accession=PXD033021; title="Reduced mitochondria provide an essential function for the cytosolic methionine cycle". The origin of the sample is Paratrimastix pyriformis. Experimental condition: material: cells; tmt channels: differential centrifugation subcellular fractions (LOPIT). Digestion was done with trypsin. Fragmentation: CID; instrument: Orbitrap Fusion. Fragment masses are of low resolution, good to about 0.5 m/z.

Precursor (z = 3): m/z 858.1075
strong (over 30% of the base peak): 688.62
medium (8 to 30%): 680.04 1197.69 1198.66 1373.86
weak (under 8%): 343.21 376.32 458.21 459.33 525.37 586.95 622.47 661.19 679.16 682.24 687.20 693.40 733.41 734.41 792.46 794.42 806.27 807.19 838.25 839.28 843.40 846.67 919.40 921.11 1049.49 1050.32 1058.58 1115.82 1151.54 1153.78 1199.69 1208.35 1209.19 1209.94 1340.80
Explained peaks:
688.62 y12++
1115.82 y18++
343.21 b1
458.21 b2
733.41 b4
1197.69 b7
680.04 y12-NH3++
459.33 b2 M+1
734.41 b4 M+1
1198.66 b7 M+1
Proposed peptide: (tmt)-IDQFWYDPAFLGNHNPRPR
Confidence in the match: 90%
Lower-ranked matches: -
Modified residues: a TMT 6/10/11-plex tag on the N-terminus
Share of listed intensity explained: 72%
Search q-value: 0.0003
Source protein: 4-alpha-glucanotransferase (PAPYR_1866, A0ABQ8UTR8)
Position in protein: 918-936
Organism: Paratrimastix pyriformis
Observed mass: 2571.301 Da
Order not shown by the fragments: Q3-F4, W5-D7, P8-R19